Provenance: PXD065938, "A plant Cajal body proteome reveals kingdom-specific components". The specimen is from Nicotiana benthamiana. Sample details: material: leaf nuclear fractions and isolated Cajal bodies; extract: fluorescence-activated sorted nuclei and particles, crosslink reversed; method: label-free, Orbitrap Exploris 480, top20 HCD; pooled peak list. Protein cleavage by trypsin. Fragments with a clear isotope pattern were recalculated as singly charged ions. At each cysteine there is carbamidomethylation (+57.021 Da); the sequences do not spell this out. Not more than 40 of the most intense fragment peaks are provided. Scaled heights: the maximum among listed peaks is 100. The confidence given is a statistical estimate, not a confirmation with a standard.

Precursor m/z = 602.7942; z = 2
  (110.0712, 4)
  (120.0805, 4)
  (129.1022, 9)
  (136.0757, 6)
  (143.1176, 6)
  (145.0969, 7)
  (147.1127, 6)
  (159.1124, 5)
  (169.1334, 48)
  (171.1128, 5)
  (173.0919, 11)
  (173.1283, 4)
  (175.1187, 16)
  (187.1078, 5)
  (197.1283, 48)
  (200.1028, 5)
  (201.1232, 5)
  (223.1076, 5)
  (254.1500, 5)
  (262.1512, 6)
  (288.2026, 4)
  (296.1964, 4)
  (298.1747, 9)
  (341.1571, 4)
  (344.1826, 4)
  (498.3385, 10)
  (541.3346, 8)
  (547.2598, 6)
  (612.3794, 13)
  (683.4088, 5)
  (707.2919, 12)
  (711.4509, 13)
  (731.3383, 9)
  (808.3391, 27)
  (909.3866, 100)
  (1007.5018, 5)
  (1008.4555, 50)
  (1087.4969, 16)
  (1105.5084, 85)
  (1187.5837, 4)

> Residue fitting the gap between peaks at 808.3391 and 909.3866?
The gap is 101.0475, which matches threonine (T), residue mass 101.0477.

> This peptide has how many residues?
It has 10 residues.

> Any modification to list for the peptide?
No.

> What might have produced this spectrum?
VPVTTCAWDR, 0.99

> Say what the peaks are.
169.1334 a2, 173.1283 internal-VT-CO, 175.1187 y1, 197.1283 b2, 201.1232 internal-VT, 296.1964 b3, 298.1747 internal-PVT, 547.2598 y4, 707.2919 y5, 808.3391 y6, 909.3866 y7, 1008.4555 y8, 1087.4969 y9-H2O, 1105.5084 y9

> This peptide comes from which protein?
WD repeat-containing protein 70 (LOC104215818, A0A1U7V7A7, Nicotiana sylvestris), residues 332 to 341; the same sequence is also encoded elsewhere (other genes: 1).

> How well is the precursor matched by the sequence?
The m/z calculates to 602.7926, so the error is +2.7 ppm.

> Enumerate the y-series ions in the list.
y1, y4, y5, y6, y7, y8 and y9.